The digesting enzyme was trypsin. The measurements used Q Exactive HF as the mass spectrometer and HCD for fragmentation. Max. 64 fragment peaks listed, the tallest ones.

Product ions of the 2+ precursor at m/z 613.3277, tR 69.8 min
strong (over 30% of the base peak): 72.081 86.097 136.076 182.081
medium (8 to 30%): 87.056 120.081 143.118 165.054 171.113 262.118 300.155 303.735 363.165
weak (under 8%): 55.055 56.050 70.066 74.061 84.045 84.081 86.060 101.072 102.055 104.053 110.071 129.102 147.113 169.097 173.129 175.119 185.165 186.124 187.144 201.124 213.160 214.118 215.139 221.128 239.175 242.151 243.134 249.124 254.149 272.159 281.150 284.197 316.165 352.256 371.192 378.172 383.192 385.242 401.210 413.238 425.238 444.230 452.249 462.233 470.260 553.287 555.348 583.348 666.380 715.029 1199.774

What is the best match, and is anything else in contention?
AVLEGITFNVY
Conf.: 0.99

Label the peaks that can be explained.
182.08	y1
281.15	y2
171.11	b2
284.20	b3
413.24	b4
470.26	b5
583.35	b6
452.25	b5-H2O
666.38	b7-H2O
143.12	a2
385.24	a4
555.35	a6
185.17	int. VL-CO
186.12	int. NV-CO
187.14	int. IT-CO
213.16	int. VL
214.12	int. NV
215.14	int. IT
221.13	int. TF-CO
243.13	int. LE
249.12	int. TF
254.15	int. GIT-H2O
262.12	int. FN
272.16	int. GIT
300.16	int. LEG
363.17	int. TFN
462.23	int. TFNV
72.08	imm V
74.06	imm T
84.05	imm E-H2O
86.10	imm L/I
87.06	imm N
102.06	imm E
120.08	imm F
136.08	imm Y

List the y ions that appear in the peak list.
y1 and y2.

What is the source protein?
Sugar (Pentulose or hexulose) kinase (XylB) (R53137_KAKDMLNK_01272, A0ABN9YWZ1), residues 382 to 392 (not unique: other genes encoding it, 1).